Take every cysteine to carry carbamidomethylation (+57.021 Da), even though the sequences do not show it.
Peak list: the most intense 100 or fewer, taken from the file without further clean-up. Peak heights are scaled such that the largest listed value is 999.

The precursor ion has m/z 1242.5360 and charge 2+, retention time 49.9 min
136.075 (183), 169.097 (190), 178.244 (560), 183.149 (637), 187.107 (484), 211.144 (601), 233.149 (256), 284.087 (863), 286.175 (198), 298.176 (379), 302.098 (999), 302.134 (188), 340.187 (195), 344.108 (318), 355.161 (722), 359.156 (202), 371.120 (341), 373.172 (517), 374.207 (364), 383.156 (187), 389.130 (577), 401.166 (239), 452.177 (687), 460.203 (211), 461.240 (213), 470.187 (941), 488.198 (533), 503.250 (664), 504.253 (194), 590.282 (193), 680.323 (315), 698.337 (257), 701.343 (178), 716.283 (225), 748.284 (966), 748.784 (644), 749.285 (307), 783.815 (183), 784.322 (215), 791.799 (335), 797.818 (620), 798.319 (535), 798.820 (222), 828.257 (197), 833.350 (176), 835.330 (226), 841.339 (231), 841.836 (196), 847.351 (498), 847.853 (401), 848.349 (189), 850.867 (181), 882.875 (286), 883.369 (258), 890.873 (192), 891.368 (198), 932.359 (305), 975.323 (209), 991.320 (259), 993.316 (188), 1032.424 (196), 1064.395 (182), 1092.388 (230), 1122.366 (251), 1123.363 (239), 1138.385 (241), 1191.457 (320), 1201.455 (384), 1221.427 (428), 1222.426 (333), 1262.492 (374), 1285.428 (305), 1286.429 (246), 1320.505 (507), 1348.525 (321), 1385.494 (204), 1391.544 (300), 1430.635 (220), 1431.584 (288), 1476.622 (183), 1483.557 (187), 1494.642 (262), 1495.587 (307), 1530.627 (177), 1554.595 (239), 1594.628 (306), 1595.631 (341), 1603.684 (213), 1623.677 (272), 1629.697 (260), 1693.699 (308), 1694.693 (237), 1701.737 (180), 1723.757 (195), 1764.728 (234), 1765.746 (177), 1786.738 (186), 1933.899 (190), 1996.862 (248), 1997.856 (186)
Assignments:
mz,ion
302.098,b3
470.187,b5-H2O
284.087,b3-H2O
503.250,internal-PLYE
488.198,b5
373.172,a4
298.176,internal-SPL
374.207,internal-PLY
680.323,b7-H2O
1623.677,y14
1494.642,y13
698.337,b7
233.149,y2
1996.862,y17
401.166,b4
1430.635,y13-CH4SO
461.240,internal-SPLY
460.203,a5
359.156,internal-GDVS
286.175,y3-H2O
504.253,internal-PLYE 13C
302.134,internal-DVS
383.156,b4-H2O
1786.738,y15
1997.856,y17 13C
1476.622,y13-H2O
136.075,imm Y
Likeliest peptide: EGDVSPLYECGDNDHFM[Oxidation]VVALT (80%); EGDVSPLYECGDNDH[Oxidation]FMVVALT (10%)
These differ only in where the modification sits.
Observed mass: 2483.057 Da

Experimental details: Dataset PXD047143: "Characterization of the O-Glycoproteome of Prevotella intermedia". organism=Prevotella intermedia ATCC 25611 = DSM 20706. Digestion of the proteins employed trypsin. Spectra from Orbitrap Fusion Lumos.